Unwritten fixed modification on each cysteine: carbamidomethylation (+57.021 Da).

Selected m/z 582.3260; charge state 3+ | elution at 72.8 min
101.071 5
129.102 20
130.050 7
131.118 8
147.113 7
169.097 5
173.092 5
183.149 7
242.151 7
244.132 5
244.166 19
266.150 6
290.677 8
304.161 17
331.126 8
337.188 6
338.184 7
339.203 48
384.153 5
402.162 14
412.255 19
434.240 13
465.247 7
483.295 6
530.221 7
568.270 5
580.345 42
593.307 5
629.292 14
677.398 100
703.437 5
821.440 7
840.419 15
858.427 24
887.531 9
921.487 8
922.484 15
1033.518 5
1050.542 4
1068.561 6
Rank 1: (+42.01)-SSNAQVKTPLPPAPAPK (high)
Modifications: acetylation on the N-terminus
Monoisotopic mass: 1743.9519 Da
Precursor error: +2.4 ppm
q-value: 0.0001
Source protein: ADP,ATP carrier protein 2 (PET9, P18239)
Residues: 2-18
Taxon: Saccharomyces cerevisiae
Stretches of unproven order: S2-N3, K7-T8, P9-L10, P14-A15
Matched peaks: 101.071 -> Imm-Q, 129.102 -> y1-H2O, 130.050 -> b1, 147.113 -> y1, 169.097 -> PA internal, 242.151 -> y5 2+, 244.166 -> y2, 266.150 -> PPA internal, 290.677 -> y6 2+, 331.126 -> b3, 337.188 -> PAPA internal, 339.203 -> y7 2+, 384.153 -> b4-H2O, 402.162 -> b4, 412.255 -> y4, 434.240 -> PPAPA internal, 483.295 -> y5, 530.221 -> b5, 580.345 -> y6, 629.292 -> b6, 677.398 -> y7, 840.419 -> b8-H2O, 858.427 -> b8, 887.531 -> y9, 1068.561 -> b10

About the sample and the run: The sample comes from Saccharomyces cerevisiae. Experimental condition: material: mitochondria. The peptides come from proteins digested with trypsin. MS used: Orbitrap Exploris 480.